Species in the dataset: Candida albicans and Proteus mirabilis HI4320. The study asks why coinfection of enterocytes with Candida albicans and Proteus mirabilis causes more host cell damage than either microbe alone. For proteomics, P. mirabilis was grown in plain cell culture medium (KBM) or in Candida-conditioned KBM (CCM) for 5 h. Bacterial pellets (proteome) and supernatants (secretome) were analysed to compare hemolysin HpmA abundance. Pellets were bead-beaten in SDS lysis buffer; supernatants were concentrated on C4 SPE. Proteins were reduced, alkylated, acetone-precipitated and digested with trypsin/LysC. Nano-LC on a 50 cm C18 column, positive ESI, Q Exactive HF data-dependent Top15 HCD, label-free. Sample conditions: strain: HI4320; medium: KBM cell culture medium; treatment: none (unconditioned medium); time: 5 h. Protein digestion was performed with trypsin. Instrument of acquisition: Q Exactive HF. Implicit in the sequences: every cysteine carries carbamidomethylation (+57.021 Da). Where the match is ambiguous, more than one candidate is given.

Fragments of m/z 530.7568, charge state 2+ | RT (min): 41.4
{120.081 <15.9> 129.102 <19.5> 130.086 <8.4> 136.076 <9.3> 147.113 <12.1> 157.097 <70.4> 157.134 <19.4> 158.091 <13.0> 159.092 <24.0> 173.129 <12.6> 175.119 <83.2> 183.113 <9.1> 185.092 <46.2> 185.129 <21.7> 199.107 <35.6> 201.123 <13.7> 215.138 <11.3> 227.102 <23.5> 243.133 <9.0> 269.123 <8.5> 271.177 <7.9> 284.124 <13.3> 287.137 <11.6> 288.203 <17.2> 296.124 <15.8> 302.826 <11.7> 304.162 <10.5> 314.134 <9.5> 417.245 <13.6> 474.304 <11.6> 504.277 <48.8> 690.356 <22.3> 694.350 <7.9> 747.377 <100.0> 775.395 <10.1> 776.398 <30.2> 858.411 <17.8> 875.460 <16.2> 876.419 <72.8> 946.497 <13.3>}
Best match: SPEGWSIER
Conf.: 99%
Modified residues: none | Formula: C46H69N13O16 | Mass error: +0.5 ppm | Share of listed intensity explained: 74% | Bond coverage: 7 of 8 | Protein: Pyridoxine/pyridoxamine 5'-phosphate oxidase (pdxH, B4EWL7) | Location: 206-214
Annotated peaks:
- 175.12: y1
- 304.16: y2
- 417.25: y3
- 504.28: y4
- 690.36: y5
- 747.38: y6
- 876.42: y7
- 185.09: b2
- 314.13: b3
- 158.09: y1-NH3
- 287.14: y2-NH3
- 858.41: y7-H2O
- 296.12: b3-H2O
- 157.10: a2
- 173.13: internal SI-CO
- 183.11: internal SI-H2O
- 199.11: internal PE-CO
- 201.12: internal SI
- 215.14: internal IE-CO
- 227.10: internal PE
- 243.13: internal IE
- 284.12: internal PEG
- 159.09: imm. W